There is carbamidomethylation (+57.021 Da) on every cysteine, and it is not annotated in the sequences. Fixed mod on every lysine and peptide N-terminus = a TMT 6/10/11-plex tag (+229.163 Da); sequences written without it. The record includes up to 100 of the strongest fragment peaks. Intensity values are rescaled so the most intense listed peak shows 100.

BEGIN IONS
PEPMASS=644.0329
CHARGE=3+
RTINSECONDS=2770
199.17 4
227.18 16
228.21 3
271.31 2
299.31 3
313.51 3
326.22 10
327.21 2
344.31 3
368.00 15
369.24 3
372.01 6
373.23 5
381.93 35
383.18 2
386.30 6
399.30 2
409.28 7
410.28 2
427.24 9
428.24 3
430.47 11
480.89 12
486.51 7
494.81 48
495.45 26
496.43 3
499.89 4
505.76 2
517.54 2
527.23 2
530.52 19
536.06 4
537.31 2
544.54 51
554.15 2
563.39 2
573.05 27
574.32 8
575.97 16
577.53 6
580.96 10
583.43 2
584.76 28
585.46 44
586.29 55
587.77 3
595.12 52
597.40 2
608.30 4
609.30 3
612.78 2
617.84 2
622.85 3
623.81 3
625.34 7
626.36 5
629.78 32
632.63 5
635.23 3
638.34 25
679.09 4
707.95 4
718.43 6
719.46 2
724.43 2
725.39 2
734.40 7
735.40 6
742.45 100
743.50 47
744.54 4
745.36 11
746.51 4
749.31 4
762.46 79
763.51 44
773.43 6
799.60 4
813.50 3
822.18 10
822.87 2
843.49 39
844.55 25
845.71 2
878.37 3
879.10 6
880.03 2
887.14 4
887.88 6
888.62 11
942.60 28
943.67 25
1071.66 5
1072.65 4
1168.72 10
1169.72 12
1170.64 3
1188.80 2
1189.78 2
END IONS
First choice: RPAAHPEVTPAGTQLR, probability 99%
Mods: only the fixed ones
Precursor mass error: +1.1 ppm
Intensity explained: 57%
Backbone bonds with an ion: 9 of 15
Species: Paratrimastix pyriformis
Order taken from the database: P2-A4, P10-A11, G12-Q14, L15-R16
Assignments:
b5++: 381.93
b1: 386.30
b6++: 430.47
b7++: 494.81
b8++: 544.54
y5: 574.32
y11-H2O++: 575.97
y11++: 584.76
b9++: 595.12
b4: 625.34
p-H2O+++: 638.34
b11++: 679.09
y7: 742.45
y7 M+1: 743.50
b5-NH3: 745.36
b5-NH3 M+1: 746.51
b5: 762.46
b5 M+1: 763.51
b14++: 822.18
y8: 843.49
y8 M+1: 844.55
y9: 942.60
y10: 1071.66
y11: 1168.72
b9: 1188.80

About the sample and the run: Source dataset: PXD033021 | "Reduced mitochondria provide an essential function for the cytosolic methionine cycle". Biological source: Paratrimastix pyriformis. Experimental condition: material: cells; tmt channels: differential centrifugation subcellular fractions (LOPIT). Proteins were digested with trypsin. Fragmentation was carried out by CID, with Orbitrap Fusion as the instrument. MS2 resolution: low (0.5 m/z tolerance).